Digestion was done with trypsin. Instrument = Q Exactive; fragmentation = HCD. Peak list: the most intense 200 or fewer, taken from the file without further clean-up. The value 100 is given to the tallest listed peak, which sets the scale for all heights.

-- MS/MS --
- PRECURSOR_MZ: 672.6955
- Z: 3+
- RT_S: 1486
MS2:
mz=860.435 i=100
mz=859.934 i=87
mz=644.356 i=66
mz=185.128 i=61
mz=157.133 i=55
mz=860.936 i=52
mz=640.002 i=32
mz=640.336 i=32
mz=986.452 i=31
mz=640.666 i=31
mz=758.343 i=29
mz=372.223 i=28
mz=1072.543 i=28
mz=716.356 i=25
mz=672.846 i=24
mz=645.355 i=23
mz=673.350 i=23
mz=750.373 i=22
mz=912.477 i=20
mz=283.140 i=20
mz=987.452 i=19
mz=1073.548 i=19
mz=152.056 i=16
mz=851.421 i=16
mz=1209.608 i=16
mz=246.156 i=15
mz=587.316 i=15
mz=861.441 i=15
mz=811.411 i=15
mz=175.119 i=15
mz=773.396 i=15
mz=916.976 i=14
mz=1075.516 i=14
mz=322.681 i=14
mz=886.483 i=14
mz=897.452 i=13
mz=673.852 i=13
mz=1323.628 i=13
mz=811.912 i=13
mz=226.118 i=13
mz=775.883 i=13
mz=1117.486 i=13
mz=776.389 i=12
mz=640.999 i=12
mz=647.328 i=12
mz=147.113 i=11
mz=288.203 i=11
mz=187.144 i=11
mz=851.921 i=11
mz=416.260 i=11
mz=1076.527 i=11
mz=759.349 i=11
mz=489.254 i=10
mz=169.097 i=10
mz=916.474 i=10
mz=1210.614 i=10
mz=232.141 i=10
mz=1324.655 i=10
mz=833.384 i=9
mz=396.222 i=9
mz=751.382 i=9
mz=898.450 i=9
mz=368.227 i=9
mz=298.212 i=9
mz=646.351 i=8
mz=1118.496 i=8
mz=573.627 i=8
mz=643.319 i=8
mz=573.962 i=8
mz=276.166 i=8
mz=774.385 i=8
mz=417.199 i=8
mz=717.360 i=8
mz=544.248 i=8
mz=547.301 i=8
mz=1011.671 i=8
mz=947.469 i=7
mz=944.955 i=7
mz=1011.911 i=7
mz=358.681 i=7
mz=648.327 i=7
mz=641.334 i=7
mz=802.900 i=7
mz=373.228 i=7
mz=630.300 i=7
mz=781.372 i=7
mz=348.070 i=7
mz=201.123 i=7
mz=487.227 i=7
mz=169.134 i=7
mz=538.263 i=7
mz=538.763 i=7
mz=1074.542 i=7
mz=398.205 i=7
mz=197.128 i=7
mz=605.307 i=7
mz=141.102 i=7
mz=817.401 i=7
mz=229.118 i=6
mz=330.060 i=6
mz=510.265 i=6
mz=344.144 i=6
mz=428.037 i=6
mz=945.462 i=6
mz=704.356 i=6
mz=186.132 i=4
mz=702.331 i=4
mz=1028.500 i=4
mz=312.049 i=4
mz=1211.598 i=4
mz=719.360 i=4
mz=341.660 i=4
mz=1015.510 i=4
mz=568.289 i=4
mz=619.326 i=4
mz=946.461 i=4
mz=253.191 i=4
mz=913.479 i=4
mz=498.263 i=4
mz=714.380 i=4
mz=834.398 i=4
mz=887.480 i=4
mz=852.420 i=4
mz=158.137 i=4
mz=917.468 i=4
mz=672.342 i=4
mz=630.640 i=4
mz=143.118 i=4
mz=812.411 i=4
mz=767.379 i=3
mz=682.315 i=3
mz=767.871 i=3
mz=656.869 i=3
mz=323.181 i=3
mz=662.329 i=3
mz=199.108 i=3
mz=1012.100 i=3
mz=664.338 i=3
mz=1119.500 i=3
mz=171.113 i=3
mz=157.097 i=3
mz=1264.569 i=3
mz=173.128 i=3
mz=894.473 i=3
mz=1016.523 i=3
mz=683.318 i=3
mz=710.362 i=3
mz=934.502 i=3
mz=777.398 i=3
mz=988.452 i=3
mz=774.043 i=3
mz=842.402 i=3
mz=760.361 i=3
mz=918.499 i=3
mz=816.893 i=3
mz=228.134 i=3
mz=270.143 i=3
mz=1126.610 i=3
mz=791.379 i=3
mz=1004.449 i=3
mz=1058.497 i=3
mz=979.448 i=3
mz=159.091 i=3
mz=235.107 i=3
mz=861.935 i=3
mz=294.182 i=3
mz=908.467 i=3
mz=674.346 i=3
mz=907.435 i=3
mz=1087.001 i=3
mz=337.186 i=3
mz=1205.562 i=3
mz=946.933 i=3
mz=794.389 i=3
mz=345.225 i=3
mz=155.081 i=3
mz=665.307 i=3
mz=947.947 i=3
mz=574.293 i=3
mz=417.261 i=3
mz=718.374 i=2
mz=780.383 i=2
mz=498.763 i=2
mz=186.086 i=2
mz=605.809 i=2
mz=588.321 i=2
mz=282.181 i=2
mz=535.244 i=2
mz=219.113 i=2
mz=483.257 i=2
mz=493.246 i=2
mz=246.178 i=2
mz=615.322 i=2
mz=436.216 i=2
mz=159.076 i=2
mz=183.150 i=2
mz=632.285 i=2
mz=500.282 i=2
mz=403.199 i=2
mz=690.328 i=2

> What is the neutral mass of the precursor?
2015.065 Da, i.e. (m/z − 1.00728) × 3.

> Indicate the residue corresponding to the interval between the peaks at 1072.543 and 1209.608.
The separation is 137.065, consistent with histidine (H) at residue mass 137.059.

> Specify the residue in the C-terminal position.
Arginine, R.

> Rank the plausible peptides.
1) AIIPANINHGELEPMAIGR - almost certain

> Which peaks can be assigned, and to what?
175.119 y1, 232.141 y2, 345.225 y3, 416.260 y4, 547.301 y5, 644.356 y6, 322.681 y6²⁺, 773.396 y7, 886.483 y8, 1015.510 y9, 1072.543 y10, 1209.608 y11, 605.307 y11²⁺, 1323.628 y12, 662.329 y12²⁺, 775.883 y14²⁺, 811.411 y15²⁺, 859.934 y16²⁺, 573.627 y16³⁺, 916.474 y17²⁺, 185.128 b2, 298.212 b3, 710.362 y13-NH3²⁺, 767.379 y14-NH3²⁺, 802.900 y15-NH3²⁺, 851.421 y16-NH3²⁺, 912.477 b18-H2O²⁺, 157.133 a2, 141.102 int PA-CO, 143.118 int IG-CO, 169.097 int PA, 171.113 int IG, 186.086 int AN, 228.134 int NI, 282.181 int IPA, 283.140 int PAN, 396.222 int IPAN, 510.265 int PANIN, 647.328 int PANINH, 158.137 a2 M+1, 186.132 b2 M+1, 323.181 y6²⁺ M+1, 417.261 y4 M+1, 573.962 y16³⁺ M+1, 574.293 y16³⁺ M+2, 605.809 y11²⁺ M+1, 645.355 y6 M+1, 648.327 int PANINH M+1, 776.389 y14²⁺ M+1, 811.912 y15²⁺ M+1, 812.411 y15²⁺ M+2, 851.921 y16-NH3²⁺ M+1, 852.420 y16-NH3²⁺ M+2, 860.435 y16²⁺ M+1, 860.936 y16²⁺ M+2, 861.441 y16²⁺ M+3, 887.480 y8 M+1, 916.976 y17²⁺ M+1, 1073.548 y10 M+1, 1074.542 y10 M+2, 1210.614 y11 M+1
Further peaks fit a co-eluting peptide: RNTDGVDLDMFYSQPQK (3+, m/z 671.98): 147.113 y1, 372.223 y3, 487.227 b4, 500.282 y4, 544.248 b5, 587.316 y5, 643.319 b6, 750.373 y6, 758.343 b7, 986.452 b9, 1117.486 b10, 1264.569 b11